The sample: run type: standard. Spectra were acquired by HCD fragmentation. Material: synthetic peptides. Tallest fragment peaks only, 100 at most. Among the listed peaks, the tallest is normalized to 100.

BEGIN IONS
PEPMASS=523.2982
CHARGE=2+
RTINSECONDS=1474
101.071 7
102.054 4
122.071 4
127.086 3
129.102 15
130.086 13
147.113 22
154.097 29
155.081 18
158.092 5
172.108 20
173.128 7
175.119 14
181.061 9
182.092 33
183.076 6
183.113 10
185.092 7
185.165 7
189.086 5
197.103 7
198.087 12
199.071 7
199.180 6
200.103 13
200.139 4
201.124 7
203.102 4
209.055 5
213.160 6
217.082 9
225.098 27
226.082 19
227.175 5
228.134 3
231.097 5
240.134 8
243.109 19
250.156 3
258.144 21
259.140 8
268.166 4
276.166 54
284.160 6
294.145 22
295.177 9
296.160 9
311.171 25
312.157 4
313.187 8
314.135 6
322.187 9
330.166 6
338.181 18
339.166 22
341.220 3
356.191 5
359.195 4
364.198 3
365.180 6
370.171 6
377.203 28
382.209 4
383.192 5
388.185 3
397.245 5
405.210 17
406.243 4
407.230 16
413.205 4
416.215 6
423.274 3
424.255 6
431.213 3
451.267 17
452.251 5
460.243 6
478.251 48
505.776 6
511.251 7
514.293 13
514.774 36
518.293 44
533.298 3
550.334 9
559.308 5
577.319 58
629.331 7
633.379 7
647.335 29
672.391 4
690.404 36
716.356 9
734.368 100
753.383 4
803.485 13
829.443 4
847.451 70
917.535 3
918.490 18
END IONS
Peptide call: QNIIVTTEK (almost certain)
Elemental formula: C45H80N12O16; Share of listed intensity explained: 34%; Bonds covered: 7 of 8; Stretches of unproven order: T7-E8
Annotation:
y_5: 577.32
y_4: 478.25
y_6: 690.40
y_3: 377.20
b_2-H2O: 225.10
y_1: 147.11
b_3-NH3: 339.17
y_2-H2O: 258.14
b_2-NH3: 226.08
b_2: 243.11
b_3-H2O: 338.18
b_4-H2O: 451.27
y_1-H2O: 129.10
prec-H2O 2+: 514.29
y_1-NH3: 130.09
y_7: 803.49
b_5-H2O: 550.33
a_1: 101.07
y_4-H2O: 460.24
b_3: 356.19
b_4-NH3: 452.25
y_5-H2O: 559.31
y_6-H2O: 672.39
y_3-H2O: 359.20
E immonium: 102.05
internal VTTE: 431.21
internal NII: 341.22
y_8: 917.54
Further peaks fit a co-eluting peptide: QALSEIETR [z=2] - y_1 175.12, b_2 200.10, y_2 276.17, b_3 313.19, y_3 405.21, y_4 518.29, y_5 647.34, y_6 734.37, y_7 847.45, y_8 918.49